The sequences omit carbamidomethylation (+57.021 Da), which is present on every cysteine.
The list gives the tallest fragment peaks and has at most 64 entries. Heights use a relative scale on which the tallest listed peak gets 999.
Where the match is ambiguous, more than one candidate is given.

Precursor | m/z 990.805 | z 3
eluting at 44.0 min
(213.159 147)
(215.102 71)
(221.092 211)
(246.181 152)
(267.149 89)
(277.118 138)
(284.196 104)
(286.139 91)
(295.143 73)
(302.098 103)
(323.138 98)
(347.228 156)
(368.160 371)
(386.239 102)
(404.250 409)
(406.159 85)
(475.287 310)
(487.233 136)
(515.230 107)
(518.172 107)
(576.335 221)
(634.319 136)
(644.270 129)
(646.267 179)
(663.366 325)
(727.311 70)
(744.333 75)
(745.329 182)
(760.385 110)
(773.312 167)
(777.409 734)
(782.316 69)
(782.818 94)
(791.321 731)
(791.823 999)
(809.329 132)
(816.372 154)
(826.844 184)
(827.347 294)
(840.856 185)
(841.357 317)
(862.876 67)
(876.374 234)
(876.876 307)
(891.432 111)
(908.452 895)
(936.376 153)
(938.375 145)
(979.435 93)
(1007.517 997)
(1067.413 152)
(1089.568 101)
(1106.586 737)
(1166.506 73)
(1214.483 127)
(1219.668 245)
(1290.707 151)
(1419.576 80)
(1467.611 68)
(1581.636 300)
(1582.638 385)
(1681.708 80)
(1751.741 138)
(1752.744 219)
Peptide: YGFFEEYKTDDADVAIVVMNSTAGTVK (confidence 0.99)
PTMs: none
Elemental formula: C133H200N30O45S
Matched intensity: 82%
Backbone bonds with an ion: 19 of 26
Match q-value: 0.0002
Measured neutral mass: 2969.393 Da
Order not fixed by the main ion series: Y1-G2, K8-D13, V26-K27
Annotation: 791.82 b13(2+) 13C, 1007.52 y10, 908.45 y9, 1106.59 y11, 777.41 y8, 791.32 b13(2+), 404.25 y4, 1582.64 b13 13C, 368.16 b3, 663.37 y7, 841.36 b14(2+) 13C, 475.29 y5, 876.88 b15(2+) 13C, 1581.64 b13, 1219.67 y12, 876.37 b15(2+), 576.34 y6, 1752.74 b15 13C, 221.09 b2, 840.86 b14(2+), 773.31 b6, 347.23 y3, 936.38 b7, 246.18 y2, 1290.71 y13, 213.16 IV internal, 277.12 FE internal, 1751.74 b15, 487.23 a4, 644.27 b5, 760.39 y8-NH3, 515.23 b4, 284.20 VAI internal, 302.10 DDA internal, 386.24 y4-H2O, 1089.57 y11-NH3, 782.82 b13-H2O(2+) 13C, 286.14 ADV internal, 267.15 FF-CO internal, 406.16 FEE internal, 295.14 FF internal, 215.10 DV internal, 782.32 b13-H2O(2+)

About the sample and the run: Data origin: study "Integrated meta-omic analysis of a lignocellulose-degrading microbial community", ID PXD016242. Sample details: organism: SEM1b microbial consortium (Ruminiclostridium thermocellum, Coprothermobacter proteolyticus, Methanothermobacter thermautotrophicus and others); material: cells from culture; medium: spruce cellulose medium; time: 18 h. Proteolysis was carried out with trypsin. Measured on Q Exactive (HCD).